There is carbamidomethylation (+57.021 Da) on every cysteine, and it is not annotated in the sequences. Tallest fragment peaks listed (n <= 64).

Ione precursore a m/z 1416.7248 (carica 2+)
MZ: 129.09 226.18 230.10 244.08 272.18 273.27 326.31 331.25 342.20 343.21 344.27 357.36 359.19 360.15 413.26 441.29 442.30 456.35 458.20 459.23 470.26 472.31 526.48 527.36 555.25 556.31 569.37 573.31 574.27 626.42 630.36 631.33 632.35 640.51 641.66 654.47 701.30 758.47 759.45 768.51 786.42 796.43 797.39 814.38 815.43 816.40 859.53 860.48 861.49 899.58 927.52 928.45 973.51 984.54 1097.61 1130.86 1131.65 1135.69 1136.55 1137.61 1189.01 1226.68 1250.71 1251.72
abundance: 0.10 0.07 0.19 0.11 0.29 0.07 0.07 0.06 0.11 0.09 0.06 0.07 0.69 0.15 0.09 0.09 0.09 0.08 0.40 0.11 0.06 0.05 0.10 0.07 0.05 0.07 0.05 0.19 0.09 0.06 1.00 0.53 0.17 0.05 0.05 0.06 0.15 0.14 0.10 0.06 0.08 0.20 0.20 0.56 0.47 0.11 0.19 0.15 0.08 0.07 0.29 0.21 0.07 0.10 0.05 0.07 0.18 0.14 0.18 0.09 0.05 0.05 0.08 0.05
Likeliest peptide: DNEVDKILGLEIGADDYITKPFNPR, probability 99%
Elemental formula: C126H198N32O42
Theoretical neutral mass: 2831.4341 Da
Intensity explained: 68%
Cleavages seen: 16 of 24
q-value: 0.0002
Precursor neutral mass: 2831.435 Da
Ions assigned: 272.18 [y2], 630.36 [y5], 758.47 [y6], 859.53 [y7], 1135.69 [y9], 1250.71 [y10], 1130.86 [y20^2], 230.10 [b2], 359.19 [b3], 458.20 [b4], 573.31 [b5], 701.30 [b6], 814.38 [b7], 927.52 [b8], 984.54 [b9], 1097.61 [b10], 1226.68 [b11], 342.20 [b3-NH3], 441.29 [b4-NH3], 555.25 [b5-H2O], 556.31 [b5-NH3], 796.43 [b7-H2O], 797.39 [b7-NH3], 331.25 [a3], 786.42 [a7], 899.58 [a8], 360.15 [b3 isotope], 459.23 [b4 isotope], 574.27 [b5 isotope], 631.33 [y5 isotope], 928.45 [b8 isotope], 1251.72 [y10 isotope]

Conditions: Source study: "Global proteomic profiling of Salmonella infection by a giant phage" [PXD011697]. Sample details: organism: Salmonella enterica serovar Typhimurium; material: cells; medium: M9CA medium with glucose. Protease for the digest: trypsin. Instrument = Orbitrap Fusion Lumos. Fragment tolerance: 0.5 m/z.